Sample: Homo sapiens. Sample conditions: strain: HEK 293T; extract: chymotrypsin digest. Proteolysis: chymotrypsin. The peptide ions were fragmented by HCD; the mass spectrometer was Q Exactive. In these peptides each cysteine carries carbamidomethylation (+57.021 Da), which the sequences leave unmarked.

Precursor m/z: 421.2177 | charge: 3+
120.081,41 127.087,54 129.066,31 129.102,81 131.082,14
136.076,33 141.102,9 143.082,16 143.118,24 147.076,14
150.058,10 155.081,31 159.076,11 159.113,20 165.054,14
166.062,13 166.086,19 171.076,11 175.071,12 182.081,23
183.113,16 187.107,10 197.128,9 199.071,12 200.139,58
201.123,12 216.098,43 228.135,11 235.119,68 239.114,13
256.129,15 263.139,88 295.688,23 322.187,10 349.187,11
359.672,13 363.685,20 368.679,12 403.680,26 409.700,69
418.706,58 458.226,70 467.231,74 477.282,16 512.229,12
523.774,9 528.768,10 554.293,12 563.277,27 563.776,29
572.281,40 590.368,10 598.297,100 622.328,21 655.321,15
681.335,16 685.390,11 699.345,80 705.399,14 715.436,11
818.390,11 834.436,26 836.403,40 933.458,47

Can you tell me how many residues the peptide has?
Number of residues: 10.

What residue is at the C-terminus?
Y = tyrosine.

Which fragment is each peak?
182.081: y1
598.297: y4
699.345: y5
836.403: y6
418.706: y6²⁺
933.458: y7
467.231: y7²⁺
523.774: y8²⁺
216.098: b2
681.335: y5-H2O
818.390: y6-H2O
409.700: y6-H2O²⁺
458.226: y7-H2O²⁺
572.281: y9-NH3²⁺
199.071: b2-NH3
200.139: internal NL-CO
228.135: internal NL
235.119: internal PH
239.114: internal HT
136.076: immonium Y

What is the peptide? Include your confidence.
TNLPHTPRYY (secure, 99%)

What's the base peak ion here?
The signal at m/z 598.297 corresponds to y4, namely the last 4 residues (PRYY), charge 1+.

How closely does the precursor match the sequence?
The m/z should be 421.2157 in theory, so the error is +4.9 ppm.